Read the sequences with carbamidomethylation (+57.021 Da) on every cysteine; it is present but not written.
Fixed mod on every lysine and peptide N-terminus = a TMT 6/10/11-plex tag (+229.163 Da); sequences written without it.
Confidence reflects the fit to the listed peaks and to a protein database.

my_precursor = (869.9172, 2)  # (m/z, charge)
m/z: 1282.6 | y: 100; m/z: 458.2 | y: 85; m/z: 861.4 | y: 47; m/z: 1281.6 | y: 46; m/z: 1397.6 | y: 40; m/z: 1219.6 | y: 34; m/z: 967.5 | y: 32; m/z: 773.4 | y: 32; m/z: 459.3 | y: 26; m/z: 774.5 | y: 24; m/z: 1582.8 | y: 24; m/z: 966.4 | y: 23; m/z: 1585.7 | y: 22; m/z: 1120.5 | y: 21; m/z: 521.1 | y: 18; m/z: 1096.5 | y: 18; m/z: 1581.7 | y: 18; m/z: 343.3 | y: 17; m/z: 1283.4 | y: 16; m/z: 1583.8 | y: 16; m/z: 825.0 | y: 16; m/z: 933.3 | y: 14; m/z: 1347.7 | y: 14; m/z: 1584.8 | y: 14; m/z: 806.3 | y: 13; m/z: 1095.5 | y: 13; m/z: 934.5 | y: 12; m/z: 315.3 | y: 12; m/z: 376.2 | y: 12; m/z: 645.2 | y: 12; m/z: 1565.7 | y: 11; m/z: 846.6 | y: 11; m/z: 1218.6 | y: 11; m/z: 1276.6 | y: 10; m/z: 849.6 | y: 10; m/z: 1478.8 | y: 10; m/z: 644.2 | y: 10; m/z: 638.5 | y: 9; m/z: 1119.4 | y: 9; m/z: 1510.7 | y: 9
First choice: LDWECWVGAMSR
Match probability: 99%
Modified residues: only the fixed ones
Elemental formula: C74[13C]4H116N19[15N]O21S2
Bonds covered: 7 of 11
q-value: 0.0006
Organism: Paratrimastix pyriformis
Precursor neutral mass: 1737.820 Da
Stretches of unproven order: G8-R12
Annotation: 315.3: a1, 343.3: b1, 376.2: y3-17, 458.2: b2, 459.3: b2 13C, 521.1: y5, 644.2: b3, 773.4: b4, 806.3: y7, 933.3: b5, 966.4: y8, 1095.5: y9, 1119.4: b6, 1218.6: b7, 1281.6: y10

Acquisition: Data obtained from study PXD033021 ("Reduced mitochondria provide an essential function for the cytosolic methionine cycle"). Organism(s): Paratrimastix pyriformis. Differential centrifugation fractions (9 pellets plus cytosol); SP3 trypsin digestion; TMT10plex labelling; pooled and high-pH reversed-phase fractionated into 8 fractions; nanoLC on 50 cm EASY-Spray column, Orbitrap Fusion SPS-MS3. Experimental condition: material: cells; tmt channels: differential centrifugation subcellular fractions (LOPIT). Enzyme: trypsin. Data were collected with CID fragmentation on Orbitrap Fusion. Fragment tolerance: 0.5 m/z.